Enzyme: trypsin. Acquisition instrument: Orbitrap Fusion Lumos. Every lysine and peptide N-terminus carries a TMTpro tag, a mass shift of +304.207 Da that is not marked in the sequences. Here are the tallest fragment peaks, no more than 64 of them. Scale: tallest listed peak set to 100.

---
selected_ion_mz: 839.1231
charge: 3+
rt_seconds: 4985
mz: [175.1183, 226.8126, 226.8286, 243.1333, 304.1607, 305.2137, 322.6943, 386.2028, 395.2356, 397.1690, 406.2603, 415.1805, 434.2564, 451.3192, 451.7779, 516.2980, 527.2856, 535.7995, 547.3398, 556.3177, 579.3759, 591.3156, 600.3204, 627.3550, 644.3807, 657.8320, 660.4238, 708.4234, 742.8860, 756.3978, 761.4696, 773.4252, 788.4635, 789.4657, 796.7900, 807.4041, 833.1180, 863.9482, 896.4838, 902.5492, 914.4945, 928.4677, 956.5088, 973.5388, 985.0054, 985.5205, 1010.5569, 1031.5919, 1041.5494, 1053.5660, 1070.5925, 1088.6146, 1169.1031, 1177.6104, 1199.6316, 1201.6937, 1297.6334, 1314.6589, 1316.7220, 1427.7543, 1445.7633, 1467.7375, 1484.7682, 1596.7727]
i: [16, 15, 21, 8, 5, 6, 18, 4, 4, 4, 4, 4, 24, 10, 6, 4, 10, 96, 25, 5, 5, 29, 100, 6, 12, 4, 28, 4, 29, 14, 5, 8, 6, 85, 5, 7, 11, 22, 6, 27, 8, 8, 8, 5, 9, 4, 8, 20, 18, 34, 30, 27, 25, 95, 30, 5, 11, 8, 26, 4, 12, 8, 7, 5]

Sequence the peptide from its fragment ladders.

Precursor m/z 839.1231 at 3+ works out to 2514.347 Da neutral mass.

The y ladder begins at 19.018 (water plus a proton) and is read from the C-terminus:
y1 175.1183: +156.1005 = R
y2 304.1607: +129.0424 = E
y? 644.3807: +340.2200 = an unread stretch
y? 773.4252: +129.0445 = E
y? 973.5388: +200.1136 = a gap, perhaps L/I + S, or T + V
y? 1070.5925: +97.0537 = P
y? 1199.6316: +129.0391 = E
y? 1314.6589: +115.0273 = D
y? 1427.7543: +113.0954 = L/I
y? 1484.7682: +57.0139 = G
From: last y ion; to: whole peptide (MH+); difference: 1030.59 = an unread stretch

b fragments, read from the N-terminus, starting with one proton (1.007):
b1 434.2564: +433.2491 = E with the terminal +304.21
b2 547.3398: +113.0834 = L/I
b3 660.4238: +113.0840 = L/I
b4 789.4657: +129.0419 = E
b5 902.5492: +113.0835 = L/I
b6 1031.5919: +129.0427 = E
b7 1088.6146: +57.0227 = G
b8 1201.6937: +113.0791 = L/I
b9 1316.7220: +115.0283 = D
b10 1445.7633: +129.0413 = E

That gives ELLELEGLDEP(200.1136 Da)E(340.2200 Da)ER; these steps do not settle the rest. L = Leu or Ile.

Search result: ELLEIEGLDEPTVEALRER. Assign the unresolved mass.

200.1136 = TV (calculated 200.116)
340.2200 = ALR (calculated 340.222)
The peptide's calculated mass is 2514.350 Da.

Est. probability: 99%
Ion assignments: {"y10++": 600.3204, "y9++": 535.7995, "b4": 789.4657, "y9-NH3": 1053.5660, "y10": 1199.6316, "y9": 1070.5925, "y13++": 742.8860, "y10-H2O++": 591.3156, "b3": 660.4238, "b5": 902.5492, "b7": 1088.6146, "b9": 1316.7220, "b2": 547.3398, "b1": 434.2564, "y15++": 863.9482, "b6": 1031.5919, "y18++": 1041.5494, "y5++": 322.6943, "y1": 175.1183, "y6-NH3": 756.3978, "b10": 1445.7633, "y5": 644.3807, "y11-NH3": 1297.6334, "parent-H2O+++": 833.1180, "y9-NH3++": 527.2856, "y17++": 985.0054, "y8-NH3": 956.5088, "y6": 773.4252, "internal LE": 243.1333, "y13-NH3": 1467.7375, "y16++": 928.4677, "y11": 1314.6589, "y14++": 807.4041, "y13": 1484.7682, "y5-NH3": 627.3550, "intact tag": 305.2137, "y8": 973.5388, "y2": 304.1607, "y4-NH3": 556.3177, "b8": 1201.6937, "a4": 761.4696, "y14-NH3": 1596.7727, "internal EGLD": 415.1805, "a1": 406.2603, "y11++": 657.8320, "y12": 1427.7543}